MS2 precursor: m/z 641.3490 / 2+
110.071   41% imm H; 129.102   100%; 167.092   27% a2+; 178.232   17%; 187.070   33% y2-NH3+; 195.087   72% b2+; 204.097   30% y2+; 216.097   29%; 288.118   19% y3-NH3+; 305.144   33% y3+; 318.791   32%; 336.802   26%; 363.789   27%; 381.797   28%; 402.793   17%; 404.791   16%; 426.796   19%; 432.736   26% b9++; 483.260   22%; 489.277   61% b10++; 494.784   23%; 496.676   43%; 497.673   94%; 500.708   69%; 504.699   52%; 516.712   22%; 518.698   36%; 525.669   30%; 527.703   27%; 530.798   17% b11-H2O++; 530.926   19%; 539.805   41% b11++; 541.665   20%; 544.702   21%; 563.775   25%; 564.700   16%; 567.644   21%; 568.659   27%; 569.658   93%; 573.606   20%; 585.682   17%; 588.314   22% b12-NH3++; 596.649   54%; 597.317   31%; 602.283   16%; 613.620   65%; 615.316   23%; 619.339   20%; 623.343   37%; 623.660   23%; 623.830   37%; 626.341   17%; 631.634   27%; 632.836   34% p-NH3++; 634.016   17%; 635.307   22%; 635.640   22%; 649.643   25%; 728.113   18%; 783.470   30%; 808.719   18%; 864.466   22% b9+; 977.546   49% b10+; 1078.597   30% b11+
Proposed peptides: {"GHGKKVADALTNA": "90%"}
Mods: none; Formula: C54H92N18O18; Calculated mass: 1280.6837 Da; Error: -0.2 ppm; Matched intensity: 27%; Backbone bonds with an ion: 4 of 12; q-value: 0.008; From protein: Hemoglobin subunit alpha (HBA1, P69905); Location: 58-70; Measured neutral mass: 1280.683 Da

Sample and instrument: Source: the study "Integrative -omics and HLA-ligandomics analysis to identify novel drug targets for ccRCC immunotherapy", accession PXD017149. The sample derives from Homo sapiens. Experimental condition: material: tumor tissue; clinical group: clear cell renal cell carcinoma; extract: HLA class II peptides (Tü39 and L243 immunoprecipitation). Measurement was carried out with no protease digestion. MS2 spectra: HCD, acquired on LTQ Orbitrap.